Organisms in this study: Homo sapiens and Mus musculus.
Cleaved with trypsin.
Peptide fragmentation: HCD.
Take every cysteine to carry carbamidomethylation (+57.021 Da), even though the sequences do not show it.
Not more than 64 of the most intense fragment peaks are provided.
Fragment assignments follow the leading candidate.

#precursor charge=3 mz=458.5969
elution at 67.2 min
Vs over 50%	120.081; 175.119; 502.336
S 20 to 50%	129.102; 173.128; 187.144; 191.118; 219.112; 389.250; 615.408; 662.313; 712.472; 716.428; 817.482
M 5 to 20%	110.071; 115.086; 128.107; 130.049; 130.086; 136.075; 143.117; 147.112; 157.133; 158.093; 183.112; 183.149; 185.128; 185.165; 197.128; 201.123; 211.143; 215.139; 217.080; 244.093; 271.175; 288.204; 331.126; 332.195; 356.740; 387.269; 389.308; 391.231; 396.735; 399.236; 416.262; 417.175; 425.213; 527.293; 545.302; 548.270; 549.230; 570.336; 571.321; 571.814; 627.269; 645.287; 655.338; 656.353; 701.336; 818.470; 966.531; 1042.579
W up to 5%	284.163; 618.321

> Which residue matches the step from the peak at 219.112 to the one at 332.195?
The gap amounts to 113.083; the matching residue is leucine or isoleucine (L/I) at residue mass 113.084.

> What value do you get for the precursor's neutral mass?
Neutral mass = 3 × (m/z − 1.00728) = 1372.769 Da.

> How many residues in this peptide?
Residues: 12.

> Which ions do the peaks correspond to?
120.081  imm F
157.133  int AI-CO
158.093  y(1)-NH3
173.128  int IS-CO
175.119  y(1)
183.112  int IS-H2O
183.149  int PL-CO
185.128  int AI
187.144  int IT-CO
191.118  a(2)
197.128  int IT-H2O
201.123  int IS
211.143  int PL
215.139  int IT
217.080  int SE
219.112  b(2)
244.093  int EN
271.175  y(2)-NH3
288.204  y(2)
331.126  int SEN
332.195  b(3)
356.740  y(6)++
389.250  y(3)
502.336  y(4)
548.270  b(5)
615.408  y(5)
645.287  b(6)-NH3
662.313  b(6)
712.472  y(6)
1042.579  y(9)

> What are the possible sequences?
{"FAISENPLITLR": "99%"}

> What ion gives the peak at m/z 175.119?
The ion y(1) gives the peak at m/z 175.119; it corresponds to the last residue (R), charge 1+.

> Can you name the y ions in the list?
y1, y2, y3, y4, y5, y6 and y9.